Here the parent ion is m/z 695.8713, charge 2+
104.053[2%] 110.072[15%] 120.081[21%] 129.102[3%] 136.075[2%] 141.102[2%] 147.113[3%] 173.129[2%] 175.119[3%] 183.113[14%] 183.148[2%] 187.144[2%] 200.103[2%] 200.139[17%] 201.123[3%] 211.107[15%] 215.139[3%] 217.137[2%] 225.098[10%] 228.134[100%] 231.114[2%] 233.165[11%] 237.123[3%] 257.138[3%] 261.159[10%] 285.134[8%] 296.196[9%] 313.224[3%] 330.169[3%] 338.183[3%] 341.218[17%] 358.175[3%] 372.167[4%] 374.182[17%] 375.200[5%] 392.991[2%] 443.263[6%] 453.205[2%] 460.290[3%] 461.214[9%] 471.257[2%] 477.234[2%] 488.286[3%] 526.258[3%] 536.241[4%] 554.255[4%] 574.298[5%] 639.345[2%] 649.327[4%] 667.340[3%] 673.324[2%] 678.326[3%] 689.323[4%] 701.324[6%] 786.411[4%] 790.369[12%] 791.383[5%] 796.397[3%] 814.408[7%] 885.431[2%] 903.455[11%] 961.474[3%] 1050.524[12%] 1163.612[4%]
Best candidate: LNIFLTDLSHFA [near certain]
Matched intensity: 77% | Cleavages seen: 9 of 11 | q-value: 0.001
Fragment matches:
104.053[2%] [n/a] 110.072[15%] [H immonium] 120.081[21%] [F immonium] 129.102[3%] [n/a] 136.075[2%] [n/a] 141.102[2%] [n/a] 147.113[3%] [n/a] 173.129[2%] [LS-CO internal] 175.119[3%] [n/a] 183.113[14%] [LS-H2O internal] 183.148[2%] [n/a] 187.144[2%] [LT-CO internal] 200.103[2%] [n/a] 200.139[17%] [a2] 201.123[3%] [LS internal] 211.107[15%] [b2-NH3] 215.139[3%] [LT internal] 217.137[2%] [n/a] 225.098[10%] [SH internal] 228.134[100%] [b2] 231.114[2%] [n/a] 233.165[11%] [IF-CO internal] 237.123[3%] [y2] 257.138[3%] [HF-CO internal] 261.159[10%] [IF internal] 285.134[8%] [HF internal] 296.196[9%] [n/a] 313.224[3%] [a3] 330.169[3%] [n/a] 338.183[3%] [LSH internal] 341.218[17%] [b3] 358.175[3%] [n/a] 372.167[4%] [SHF internal] 374.182[17%] [y3] 375.200[5%] [NIF internal] 392.991[2%] [n/a] 443.263[6%] [n/a] 453.205[2%] [n/a] 460.290[3%] [a4] 461.214[9%] [y4] 471.257[2%] [b4-NH3] 477.234[2%] [FLTD internal] 488.286[3%] [b4] 526.258[3%] [n/a] 536.241[4%] [n/a] 554.255[4%] [n/a] 574.298[5%] [y5] 639.345[2%] [n/a] 649.327[4%] [n/a] 667.340[3%] [n/a] 673.324[2%] [n/a] 678.326[3%] [n/a] 689.323[4%] [y6] 701.324[6%] [n/a] 786.411[4%] [n/a] 790.369[12%] [y7] 791.383[5%] [n/a] 796.397[3%] [n/a] 814.408[7%] [n/a] 885.431[2%] [n/a] 903.455[11%] [y8] 961.474[3%] [n/a] 1050.524[12%] [y9] 1163.612[4%] [y10]

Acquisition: Digestion enzyme: trypsin. Acquisition was done on Q Exactive.